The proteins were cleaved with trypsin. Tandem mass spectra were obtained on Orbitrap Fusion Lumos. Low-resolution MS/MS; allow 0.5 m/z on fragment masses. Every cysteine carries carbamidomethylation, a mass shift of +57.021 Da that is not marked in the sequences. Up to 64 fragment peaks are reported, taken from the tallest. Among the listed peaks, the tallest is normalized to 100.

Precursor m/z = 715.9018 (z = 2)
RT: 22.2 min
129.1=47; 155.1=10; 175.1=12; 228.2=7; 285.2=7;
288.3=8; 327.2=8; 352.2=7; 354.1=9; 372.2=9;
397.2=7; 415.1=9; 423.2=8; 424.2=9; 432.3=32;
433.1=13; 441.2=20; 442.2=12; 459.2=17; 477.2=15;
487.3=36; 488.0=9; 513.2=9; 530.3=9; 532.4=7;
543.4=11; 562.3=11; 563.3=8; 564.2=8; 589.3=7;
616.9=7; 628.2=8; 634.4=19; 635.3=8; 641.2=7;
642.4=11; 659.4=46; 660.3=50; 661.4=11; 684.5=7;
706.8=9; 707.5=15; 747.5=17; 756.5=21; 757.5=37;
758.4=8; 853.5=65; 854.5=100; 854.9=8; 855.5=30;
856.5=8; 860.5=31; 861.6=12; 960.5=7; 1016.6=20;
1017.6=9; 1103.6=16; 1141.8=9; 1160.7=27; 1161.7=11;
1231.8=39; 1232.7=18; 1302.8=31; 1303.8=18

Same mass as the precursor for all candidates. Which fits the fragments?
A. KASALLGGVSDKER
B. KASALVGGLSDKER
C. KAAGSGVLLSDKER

C, which is KAAGSGVLLSDKER. The matched b and y ions number 9 for A, 10 for B and 13 for C.

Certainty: almost certain, 99%
What each peak is: y_1 at 175.1, y_3 at 432.3, y_5 at 634.4, y_6 at 747.5, y_7 at 860.5, y_9 at 1016.6, y_10 at 1103.6, y_11 at 1160.7, y_12 at 1231.8, y_13 at 1302.8, b_8 at 684.5, y_4-NH3 at 530.3, b_5-H2O at 397.2, a_7 or y_10-H2O 2+ at 543.4, precursor-H2O 2+ at 706.8, y_3 isotope at 433.1, y_5 isotope at 635.3, y_7 isotope at 861.6, y_9 isotope at 1017.6, y_11 isotope at 1161.7, y_12 isotope at 1232.7, y_13 isotope at 1303.8